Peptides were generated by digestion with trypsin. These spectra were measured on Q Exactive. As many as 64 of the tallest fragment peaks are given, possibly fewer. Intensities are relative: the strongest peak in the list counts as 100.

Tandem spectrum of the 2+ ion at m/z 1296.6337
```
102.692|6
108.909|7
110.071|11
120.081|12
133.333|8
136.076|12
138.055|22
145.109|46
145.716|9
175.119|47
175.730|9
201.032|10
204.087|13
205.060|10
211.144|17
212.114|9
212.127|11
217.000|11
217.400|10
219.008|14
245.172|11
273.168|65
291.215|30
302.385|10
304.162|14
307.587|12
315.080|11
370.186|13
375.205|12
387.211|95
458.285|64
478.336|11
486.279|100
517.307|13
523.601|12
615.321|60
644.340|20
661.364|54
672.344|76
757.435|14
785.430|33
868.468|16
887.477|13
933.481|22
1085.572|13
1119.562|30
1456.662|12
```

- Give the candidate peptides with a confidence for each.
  {"(itraq4)-QNVEGITQAMQEWSANPLFER": 0.99}

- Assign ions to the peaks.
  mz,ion
120.081,imm F
145.109,whole tag
175.119,y1
211.144,int. PL
245.172,a1
273.168,b1
304.162,y2
370.186,b2-NH3
387.211,b2
458.285,a3
486.279,b3
615.321,b4
644.340,y5-NH3
661.364,y5
672.344,b5
757.435,a6
785.430,b6
868.468,b7-H2O
933.481,y8
1085.572,b9
1119.562,y9

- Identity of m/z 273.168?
  Assignment for m/z 273.168: b1, i.e. the first residue (Q), charge 1+.